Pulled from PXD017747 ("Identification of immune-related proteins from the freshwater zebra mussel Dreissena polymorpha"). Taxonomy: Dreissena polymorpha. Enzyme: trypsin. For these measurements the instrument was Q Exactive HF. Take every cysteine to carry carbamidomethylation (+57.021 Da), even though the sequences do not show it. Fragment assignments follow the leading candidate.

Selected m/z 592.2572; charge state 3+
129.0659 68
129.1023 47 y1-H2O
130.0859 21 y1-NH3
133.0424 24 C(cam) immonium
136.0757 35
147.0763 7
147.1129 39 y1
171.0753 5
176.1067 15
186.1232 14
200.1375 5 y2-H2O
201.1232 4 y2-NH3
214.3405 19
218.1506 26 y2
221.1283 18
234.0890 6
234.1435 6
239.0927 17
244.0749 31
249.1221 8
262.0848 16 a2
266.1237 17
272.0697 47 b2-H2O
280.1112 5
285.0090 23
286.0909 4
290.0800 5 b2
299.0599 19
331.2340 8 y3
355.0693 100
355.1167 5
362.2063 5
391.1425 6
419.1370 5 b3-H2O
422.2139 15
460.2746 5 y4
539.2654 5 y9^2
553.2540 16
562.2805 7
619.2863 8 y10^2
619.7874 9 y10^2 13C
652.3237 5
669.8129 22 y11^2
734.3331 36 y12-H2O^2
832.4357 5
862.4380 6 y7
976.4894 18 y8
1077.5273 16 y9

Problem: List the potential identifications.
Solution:
#1 ECFTCTNCNKELAK | 99%

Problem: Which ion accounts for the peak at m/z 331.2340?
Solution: That peak, m/z 331.2340, is y3: the last 3 residues (LAK), charge 1+.

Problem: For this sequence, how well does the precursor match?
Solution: Calculated m/z: 592.2568; error: +0.8 ppm.

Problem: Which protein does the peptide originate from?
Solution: Uncharacterized protein (DPMN_053199, A0A9D4HQ08), residues 438 to 451.

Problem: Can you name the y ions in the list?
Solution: y1, y2, y3, y4, y7, y8, y9, y10 and y11.